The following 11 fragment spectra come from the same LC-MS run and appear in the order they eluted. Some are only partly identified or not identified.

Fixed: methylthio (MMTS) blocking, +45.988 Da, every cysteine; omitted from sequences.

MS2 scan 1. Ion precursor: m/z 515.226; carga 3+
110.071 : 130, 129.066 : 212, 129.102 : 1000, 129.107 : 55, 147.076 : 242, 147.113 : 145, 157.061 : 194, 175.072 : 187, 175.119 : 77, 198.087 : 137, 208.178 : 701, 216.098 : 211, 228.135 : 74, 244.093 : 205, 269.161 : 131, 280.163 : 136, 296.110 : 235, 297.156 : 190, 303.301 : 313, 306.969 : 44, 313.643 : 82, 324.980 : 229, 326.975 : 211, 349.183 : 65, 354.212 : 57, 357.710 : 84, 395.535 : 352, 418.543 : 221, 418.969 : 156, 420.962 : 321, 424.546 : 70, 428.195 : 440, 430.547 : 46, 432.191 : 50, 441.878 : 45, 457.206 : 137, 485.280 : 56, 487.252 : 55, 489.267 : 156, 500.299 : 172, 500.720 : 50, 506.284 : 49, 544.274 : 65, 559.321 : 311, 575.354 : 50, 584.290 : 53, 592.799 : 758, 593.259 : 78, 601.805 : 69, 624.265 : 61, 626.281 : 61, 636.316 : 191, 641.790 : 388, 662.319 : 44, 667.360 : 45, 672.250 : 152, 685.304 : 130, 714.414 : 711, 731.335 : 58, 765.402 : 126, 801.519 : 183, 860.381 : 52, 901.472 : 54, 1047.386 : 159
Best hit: SSSPGQHHS[+79.9663]PLSSR (99%)
Backbone bonds with an ion: 8 of 13 | Source protein: Zinc finger CCCH domain-containing protein 13 (Zc3h13, E9Q784) | Location: 316-329 | Precursor neutral mass: 1542.656 Da
Identified fragments: 175.12 y1, 349.18 y3, 559.32 y5, 280.16 y5 2+, 432.19 y7 2+, 500.72 y8 2+, 593.26 y10 2+, 641.79 y11 2+, 428.20 y11 3+, 685.30 y12 2+, 457.21 y12 3+, 175.07 b2, 765.40 y7-H3PO4, 544.27 y10-H3PO4 2+, 592.80 y11-H3PO4 2+, 636.32 y12-H3PO4 2+, 157.06 b2-H2O, 244.09 b3-H2O, 147.08 a2, 110.07 imm H

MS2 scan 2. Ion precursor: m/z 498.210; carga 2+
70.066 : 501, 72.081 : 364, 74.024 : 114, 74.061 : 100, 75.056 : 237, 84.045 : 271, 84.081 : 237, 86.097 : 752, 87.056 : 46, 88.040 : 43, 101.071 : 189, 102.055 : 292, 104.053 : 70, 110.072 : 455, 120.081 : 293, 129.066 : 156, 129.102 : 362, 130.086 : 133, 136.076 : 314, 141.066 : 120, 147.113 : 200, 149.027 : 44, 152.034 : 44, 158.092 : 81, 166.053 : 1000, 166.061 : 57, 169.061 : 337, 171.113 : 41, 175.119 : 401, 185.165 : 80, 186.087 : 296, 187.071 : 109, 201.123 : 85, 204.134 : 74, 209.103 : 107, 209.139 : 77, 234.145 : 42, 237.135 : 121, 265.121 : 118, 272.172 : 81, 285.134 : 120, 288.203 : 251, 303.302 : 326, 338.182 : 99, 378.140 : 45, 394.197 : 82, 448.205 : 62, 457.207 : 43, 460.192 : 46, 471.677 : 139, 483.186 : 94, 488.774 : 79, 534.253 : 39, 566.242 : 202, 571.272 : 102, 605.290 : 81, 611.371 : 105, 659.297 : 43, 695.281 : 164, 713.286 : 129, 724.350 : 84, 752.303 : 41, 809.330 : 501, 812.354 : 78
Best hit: GQGGECEIR picked at isotope +1 (99%)
Backbone bonds with an ion: 6 of 8 | Precursor neutral mass: 994.405 Da (M+1 peak)
Identified fragments: 175.12 y1, 288.20 y2, 566.24 y4, 695.28 y5, 752.30 y6, 809.33 y7, 186.09 b2, 460.19 y8-H2O 2+, 169.06 b2-NH3, 158.09 a2, 84.05 imm E-H2O, 86.10 imm L/I, 101.07 imm Q, 102.06 imm E

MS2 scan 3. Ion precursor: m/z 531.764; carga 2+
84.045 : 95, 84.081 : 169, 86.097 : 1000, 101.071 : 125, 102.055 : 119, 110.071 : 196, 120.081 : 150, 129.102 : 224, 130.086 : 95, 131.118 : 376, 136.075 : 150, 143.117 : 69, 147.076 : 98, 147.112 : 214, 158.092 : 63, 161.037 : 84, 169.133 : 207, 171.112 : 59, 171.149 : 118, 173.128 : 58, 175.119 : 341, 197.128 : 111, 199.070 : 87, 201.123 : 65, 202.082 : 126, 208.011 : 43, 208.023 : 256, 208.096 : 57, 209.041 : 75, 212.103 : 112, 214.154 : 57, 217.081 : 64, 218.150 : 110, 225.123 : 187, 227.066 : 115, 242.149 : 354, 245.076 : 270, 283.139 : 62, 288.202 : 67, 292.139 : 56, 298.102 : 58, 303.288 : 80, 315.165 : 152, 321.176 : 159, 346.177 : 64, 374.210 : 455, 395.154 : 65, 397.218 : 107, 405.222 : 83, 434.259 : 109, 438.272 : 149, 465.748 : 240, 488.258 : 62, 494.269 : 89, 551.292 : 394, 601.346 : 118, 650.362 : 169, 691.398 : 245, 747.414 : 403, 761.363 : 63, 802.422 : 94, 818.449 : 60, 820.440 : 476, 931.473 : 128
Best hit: EDAPVGPHLQ (99%)
Backbone bonds with an ion: 7 of 9 | Source protein: Eukaryotic translation initiation factor 3 subunit A (Eif3a, P23116) | Location: 503-512 | Precursor neutral mass: 1061.513 Da
Identified fragments: 147.08 y1, 397.22 y3, 494.27 y4, 551.29 y5, 650.36 y6, 747.41 y7, 374.21 y7 2+, 818.45 y8, 245.08 b2, 242.15 y2-H2O, 227.07 b2-H2O, 298.10 b3-H2O, 395.15 b4-H2O, 102.06 a1, 217.08 a2, 292.14 internal GPH, 405.22 internal GPHL, 488.26 internal PVGPH, 601.35 internal PVGPHL, 84.05 imm E-H2O, 86.10 imm L/I, 101.07 imm Q, 110.07 imm H

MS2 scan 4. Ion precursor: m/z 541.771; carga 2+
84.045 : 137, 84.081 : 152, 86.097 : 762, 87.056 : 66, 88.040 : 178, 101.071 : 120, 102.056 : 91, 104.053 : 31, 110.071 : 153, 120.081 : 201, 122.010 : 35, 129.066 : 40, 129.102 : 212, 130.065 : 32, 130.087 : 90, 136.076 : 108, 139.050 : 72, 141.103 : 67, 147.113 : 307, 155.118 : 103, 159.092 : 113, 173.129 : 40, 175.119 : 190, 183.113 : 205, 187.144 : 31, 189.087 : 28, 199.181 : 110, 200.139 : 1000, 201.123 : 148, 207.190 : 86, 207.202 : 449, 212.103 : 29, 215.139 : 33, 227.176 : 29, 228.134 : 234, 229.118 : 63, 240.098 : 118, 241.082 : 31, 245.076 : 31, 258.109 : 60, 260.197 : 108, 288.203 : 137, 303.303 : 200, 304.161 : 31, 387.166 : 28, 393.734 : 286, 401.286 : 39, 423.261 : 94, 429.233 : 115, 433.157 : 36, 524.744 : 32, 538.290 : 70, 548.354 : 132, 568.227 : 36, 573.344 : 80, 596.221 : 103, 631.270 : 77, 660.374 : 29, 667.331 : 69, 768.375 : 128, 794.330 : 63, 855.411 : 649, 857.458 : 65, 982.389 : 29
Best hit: NLSTEDYIK (99%)
Backbone bonds with an ion: 7 of 8 | Source protein: THO complex subunit 2 (Thoc2, B1AZI6) | Location: 787-795 | Precursor neutral mass: 1081.527 Da
Identified fragments: 147.11 y1, 260.20 y2, 423.26 y3, 538.29 y4, 667.33 y5, 768.38 y6, 855.41 y7, 228.13 b2, 129.10 y1-H2O, 130.09 y1-NH3, 87.06 a1, 200.14 a2, 173.13 internal LS-CO, 183.11 internal LS-H2O, 189.09 internal ST, 201.12 internal LS, 245.08 internal ED, 433.16 internal STED, 84.05 imm E-H2O, 84.08 imm K-NH3, 86.10 imm L/I, 88.04 imm D, 102.06 imm E, 136.08 imm Y

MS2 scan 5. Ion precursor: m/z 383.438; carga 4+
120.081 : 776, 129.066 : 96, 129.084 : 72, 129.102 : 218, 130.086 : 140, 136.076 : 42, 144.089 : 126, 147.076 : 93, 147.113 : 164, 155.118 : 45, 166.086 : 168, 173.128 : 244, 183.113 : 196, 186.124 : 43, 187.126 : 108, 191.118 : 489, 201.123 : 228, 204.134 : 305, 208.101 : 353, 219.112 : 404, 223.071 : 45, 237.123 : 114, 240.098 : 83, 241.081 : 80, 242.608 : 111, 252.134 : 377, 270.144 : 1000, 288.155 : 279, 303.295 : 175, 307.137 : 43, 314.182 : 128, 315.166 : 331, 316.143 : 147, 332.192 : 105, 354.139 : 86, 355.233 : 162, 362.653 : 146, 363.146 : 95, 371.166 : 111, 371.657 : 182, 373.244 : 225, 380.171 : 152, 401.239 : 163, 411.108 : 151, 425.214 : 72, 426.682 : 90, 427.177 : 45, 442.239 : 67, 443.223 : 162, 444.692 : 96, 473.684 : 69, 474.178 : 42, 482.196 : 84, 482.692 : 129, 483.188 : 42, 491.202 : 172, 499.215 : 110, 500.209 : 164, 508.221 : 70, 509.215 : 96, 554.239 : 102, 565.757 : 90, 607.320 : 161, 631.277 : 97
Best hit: no reliable match
Precursor neutral mass: 1529.723 Da

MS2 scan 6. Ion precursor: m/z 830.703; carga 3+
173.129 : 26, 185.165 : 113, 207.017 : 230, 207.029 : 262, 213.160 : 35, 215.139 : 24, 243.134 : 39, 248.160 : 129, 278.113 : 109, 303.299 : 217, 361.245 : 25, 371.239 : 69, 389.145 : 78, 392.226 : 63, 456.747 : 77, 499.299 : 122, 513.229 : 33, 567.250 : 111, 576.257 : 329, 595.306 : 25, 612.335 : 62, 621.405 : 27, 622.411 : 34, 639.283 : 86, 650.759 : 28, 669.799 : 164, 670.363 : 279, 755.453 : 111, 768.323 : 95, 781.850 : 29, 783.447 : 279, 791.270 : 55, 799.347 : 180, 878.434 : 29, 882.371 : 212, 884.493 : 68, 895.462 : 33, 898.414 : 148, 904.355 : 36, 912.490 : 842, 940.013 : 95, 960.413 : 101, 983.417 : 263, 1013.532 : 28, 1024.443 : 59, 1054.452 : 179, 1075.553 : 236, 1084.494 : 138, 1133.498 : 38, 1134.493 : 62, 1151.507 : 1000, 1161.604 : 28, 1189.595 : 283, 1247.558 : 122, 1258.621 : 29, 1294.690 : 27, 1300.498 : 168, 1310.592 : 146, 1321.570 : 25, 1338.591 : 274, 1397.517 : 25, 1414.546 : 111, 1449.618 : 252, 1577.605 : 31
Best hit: RTIQGNIEYNCPATNECEITK picked at isotope +1 (99%)
Backbone bonds with an ion: 15 of 20 | Source protein: Steroid hormone receptor ERR2 (Esrrb, Q61539) | Location: 129-149 | Precursor neutral mass: 2489.087 Da (M+1 peak)
Identified fragments: 248.16 y2, 361.25 y3, 639.28 y5, 768.32 y6, 882.37 y7, 983.42 y8, 1054.45 y9, 1151.51 y10, 576.26 y10 2+, 1300.50 y11, 650.76 y11 2+, 1414.55 y12, 1577.61 y13, 371.24 b3, 499.30 b4, 670.36 b6, 783.45 b7, 392.23 b7 2+, 912.49 b8, 456.75 b8 2+, 1075.55 b9, 1189.60 b10, 595.31 b10 2+, 1338.59 b11, 669.80 b11 2+, 1133.50 y10-H2O, 567.25 y10-H2O 2+, 1397.52 y12-NH3, 895.46 b8-NH3, 1321.57 b11-NH3, 755.45 a7, 884.49 a8, 1161.60 a10, 1310.59 a11, 215.14 internal TI, 243.13 internal IE, 278.11 internal YN, 513.23 internal PATNE, 1134.49 y10-H2O iso1

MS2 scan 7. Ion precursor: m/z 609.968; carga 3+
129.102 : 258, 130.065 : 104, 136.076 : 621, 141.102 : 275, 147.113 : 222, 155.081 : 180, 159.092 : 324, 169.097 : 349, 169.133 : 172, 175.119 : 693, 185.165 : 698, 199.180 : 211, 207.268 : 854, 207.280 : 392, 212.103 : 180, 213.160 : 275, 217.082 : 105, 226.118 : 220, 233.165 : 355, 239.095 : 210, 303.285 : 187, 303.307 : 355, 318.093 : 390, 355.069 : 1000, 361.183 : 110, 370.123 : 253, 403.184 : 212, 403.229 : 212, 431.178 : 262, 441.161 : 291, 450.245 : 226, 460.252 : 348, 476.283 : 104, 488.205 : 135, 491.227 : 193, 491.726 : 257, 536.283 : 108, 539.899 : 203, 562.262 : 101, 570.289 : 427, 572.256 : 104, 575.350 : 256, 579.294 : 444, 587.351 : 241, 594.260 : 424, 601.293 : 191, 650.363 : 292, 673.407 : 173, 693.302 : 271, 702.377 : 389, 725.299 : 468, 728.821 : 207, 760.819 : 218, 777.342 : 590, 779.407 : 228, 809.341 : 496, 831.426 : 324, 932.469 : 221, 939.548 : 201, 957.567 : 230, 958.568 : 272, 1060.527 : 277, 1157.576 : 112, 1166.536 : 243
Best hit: EEEALVPGATEDALLDR (99%)
Backbone bonds with an ion: 9 of 16 | Source protein: Unconventional myosin-XVIIIa (Myo18a, Q9JMH9) | Location: 880-896 | Precursor neutral mass: 1826.882 Da
Identified fragments: 175.12 y1, 403.23 y3, 587.35 y5, 702.38 y6, 831.43 y7, 932.47 y8, 1060.53 y10, 1157.58 y11, 579.29 y11 2+, 572.26 b5, 570.29 y11-H2O 2+, 370.12 b3-H2O, 441.16 b4-H2O, 226.12 internal PGA

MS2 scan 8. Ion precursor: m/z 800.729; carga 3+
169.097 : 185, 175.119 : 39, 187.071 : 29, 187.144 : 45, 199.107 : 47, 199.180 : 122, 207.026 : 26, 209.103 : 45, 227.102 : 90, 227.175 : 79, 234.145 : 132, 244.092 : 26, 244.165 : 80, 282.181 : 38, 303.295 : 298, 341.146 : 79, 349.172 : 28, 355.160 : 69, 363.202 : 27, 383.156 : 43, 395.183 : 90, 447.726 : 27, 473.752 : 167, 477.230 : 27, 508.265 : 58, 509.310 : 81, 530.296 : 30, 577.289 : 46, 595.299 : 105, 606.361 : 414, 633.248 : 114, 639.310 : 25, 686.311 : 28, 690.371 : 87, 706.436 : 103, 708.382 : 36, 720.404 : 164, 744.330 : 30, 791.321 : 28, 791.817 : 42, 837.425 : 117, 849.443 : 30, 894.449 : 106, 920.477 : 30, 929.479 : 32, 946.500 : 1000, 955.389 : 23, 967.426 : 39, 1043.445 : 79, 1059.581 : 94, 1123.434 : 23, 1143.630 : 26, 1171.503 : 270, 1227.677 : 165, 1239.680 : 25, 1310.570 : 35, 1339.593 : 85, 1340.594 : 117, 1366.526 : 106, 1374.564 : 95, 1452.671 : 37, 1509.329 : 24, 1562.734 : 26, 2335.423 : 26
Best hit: AHWLSIEGCQPAIPENPPPAPK picked at isotope +2 (99%)
Backbone bonds with an ion: 16 of 21 | Source protein: Transcription initiation factor TFIID subunit 6 (Taf6, Q62311) | Location: 133-154 | Precursor neutral mass: 2399.165 Da (M+2 peak)
Identified fragments: 244.17 y2, 509.31 y5, 606.36 y6, 720.40 y7, 849.44 y8, 946.50 y9, 473.75 y9 2+, 1059.58 y10, 530.30 y10 2+, 1227.68 y12, 209.10 b2, 395.18 b3, 508.27 b4, 595.30 b5, 708.38 b6, 837.43 b7, 894.45 b8, 447.73 b8 2+, 1043.45 b9, 1171.50 b10, 1339.59 b12, 1452.67 b13, 929.48 y9-NH3, 577.29 b5-H2O, 690.37 b6-H2O, 169.10 internal PA, 187.07 internal EG, 199.11 internal PE-CO, 207.03 internal GC, 227.10 internal PE, 244.09 internal EN, 282.18 internal PAI, 341.15 internal PEN, 363.20 internal PPPA, 1340.59 b12 iso1

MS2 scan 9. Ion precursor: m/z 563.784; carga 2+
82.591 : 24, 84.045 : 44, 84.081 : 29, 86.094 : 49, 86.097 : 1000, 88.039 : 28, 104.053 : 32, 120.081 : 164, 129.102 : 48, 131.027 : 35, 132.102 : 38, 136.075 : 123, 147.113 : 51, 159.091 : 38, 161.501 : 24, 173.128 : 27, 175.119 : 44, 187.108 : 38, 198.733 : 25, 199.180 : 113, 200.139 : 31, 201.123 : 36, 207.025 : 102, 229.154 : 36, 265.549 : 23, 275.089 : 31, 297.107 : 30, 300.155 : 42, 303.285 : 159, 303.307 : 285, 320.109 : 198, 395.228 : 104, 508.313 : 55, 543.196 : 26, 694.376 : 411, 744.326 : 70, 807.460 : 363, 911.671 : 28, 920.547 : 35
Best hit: GCILGELFTK (99%)
Backbone bonds with an ion: 6 of 9 | Precursor neutral mass: 1125.553 Da
Identified fragments: 147.11 y1, 395.23 y3, 508.31 y4, 694.38 y6, 807.46 y7, 920.55 y8, 207.03 b2, 320.11 b3, 129.10 y1-H2O, 300.16 internal LGE, 84.05 imm E-H2O, 84.08 imm K-NH3, 86.10 imm L/I, 120.08 imm F

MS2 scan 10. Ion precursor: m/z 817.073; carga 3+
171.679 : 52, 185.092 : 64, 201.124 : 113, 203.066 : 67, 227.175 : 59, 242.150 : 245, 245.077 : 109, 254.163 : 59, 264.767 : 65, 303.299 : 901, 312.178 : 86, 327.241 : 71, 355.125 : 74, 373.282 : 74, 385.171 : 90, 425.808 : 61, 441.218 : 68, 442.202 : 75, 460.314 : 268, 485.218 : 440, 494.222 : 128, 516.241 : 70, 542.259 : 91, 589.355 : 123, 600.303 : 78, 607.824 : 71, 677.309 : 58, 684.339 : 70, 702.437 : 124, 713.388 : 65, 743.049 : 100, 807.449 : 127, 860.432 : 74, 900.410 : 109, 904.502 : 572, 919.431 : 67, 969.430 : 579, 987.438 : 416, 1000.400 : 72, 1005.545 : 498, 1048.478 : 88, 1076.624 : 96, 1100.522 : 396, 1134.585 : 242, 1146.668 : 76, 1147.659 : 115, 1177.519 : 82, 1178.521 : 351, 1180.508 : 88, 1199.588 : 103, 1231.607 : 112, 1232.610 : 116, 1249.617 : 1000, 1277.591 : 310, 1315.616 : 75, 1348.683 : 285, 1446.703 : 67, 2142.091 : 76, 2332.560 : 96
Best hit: DSGQKPASESLVDETSDIESLLK picked at isotope +1 (99%)
Backbone bonds with an ion: 13 of 22 | Source protein: MKIAA0187 protein (Bms1, Q6ZQH0) | Location: 630-652 | Precursor neutral mass: 2448.197 Da (M+1 peak)
Identified fragments: 373.28 y3, 460.31 y4, 589.36 y5, 702.44 y6, 904.50 y8, 1005.55 y9, 1134.59 y10, 1249.62 y11, 1348.68 y12, 203.07 b2, 516.24 b5, 900.41 b9, 987.44 b10, 494.22 b10 2+, 1100.52 b11, 1199.59 b12, 600.30 b12 2+, 1231.61 y11-H2O, 969.43 b10-H2O, 485.22 b10-H2O 2+, 201.12 internal SL, 227.18 internal LL, 245.08 internal DE, 385.17 internal PASE, 1232.61 y11-H2O iso1

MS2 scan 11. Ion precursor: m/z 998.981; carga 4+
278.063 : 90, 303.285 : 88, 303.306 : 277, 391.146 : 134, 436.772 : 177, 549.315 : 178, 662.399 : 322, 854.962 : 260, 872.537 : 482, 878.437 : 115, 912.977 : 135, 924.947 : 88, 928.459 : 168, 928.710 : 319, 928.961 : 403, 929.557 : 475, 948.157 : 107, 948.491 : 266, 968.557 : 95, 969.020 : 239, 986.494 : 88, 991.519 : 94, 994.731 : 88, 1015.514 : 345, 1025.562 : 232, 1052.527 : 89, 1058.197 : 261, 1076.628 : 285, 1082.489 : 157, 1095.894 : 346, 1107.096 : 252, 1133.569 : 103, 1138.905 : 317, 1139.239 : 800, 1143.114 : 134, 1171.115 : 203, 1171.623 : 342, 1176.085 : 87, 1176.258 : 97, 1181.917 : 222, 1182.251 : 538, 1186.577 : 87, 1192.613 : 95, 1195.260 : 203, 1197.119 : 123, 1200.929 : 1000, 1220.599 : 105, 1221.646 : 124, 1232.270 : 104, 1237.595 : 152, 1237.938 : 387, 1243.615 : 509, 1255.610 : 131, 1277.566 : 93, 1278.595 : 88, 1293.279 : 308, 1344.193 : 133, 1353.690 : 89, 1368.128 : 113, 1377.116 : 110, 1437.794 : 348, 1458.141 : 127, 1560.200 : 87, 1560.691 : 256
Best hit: LCQGEELQSDRDETGAYLIDRDPTYFGPILNFLR picked at isotope +2 (99%)
Backbone bonds with an ion: 22 of 33 | Source protein: Potassium channel tetramerisation domain containing 17 (Kctd17, E0CYQ0) | Location: 53-86 | Precursor neutral mass: 3991.895 Da (M+2 peak)
Identified fragments: 549.32 y4, 662.40 y5, 872.54 y7, 436.77 y7 2+, 929.56 y8, 1076.63 y9, 1437.79 y12, 854.96 y14 2+, 969.02 y16 2+, 1025.56 y17 2+, 1107.10 y18 2+, 1171.12 y20 2+, 1221.65 y21 2+, 948.16 y24 3+, 986.49 y25 3+, 1015.51 y26 3+, 1058.20 y27 3+, 1095.89 y28 3+, 1138.91 y29 3+, 1181.92 y30 3+, 1200.93 y31 3+, 1243.62 y32 3+, 1293.28 y33 3+, 391.15 b3, 1277.57 b22 2+, 1458.14 b25 2+, 1560.20 b27 2+, 278.06 internal CQ, 948.49 y24 3+ iso1, 1139.24 y29 3+ iso1, 1171.62 y20 2+ iso1, 1182.25 y30 3+ iso1, 1560.69 b27 2+ iso1

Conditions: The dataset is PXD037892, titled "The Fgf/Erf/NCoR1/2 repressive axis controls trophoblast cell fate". The origin of the sample is Mus musculus. The sample: strain: TSGFP trophoblast stem cell line; material: trophoblast stem cells; genotype: Tbl1x-3xFlag overexpression; treatment: PD0325901; dose: 3 µM; extract: anti-FLAG co-immunoprecipitation of nuclear extract, on-bead digest; method: Q Exactive HF. Digestion: trypsin. Ion dissociation was performed by HCD.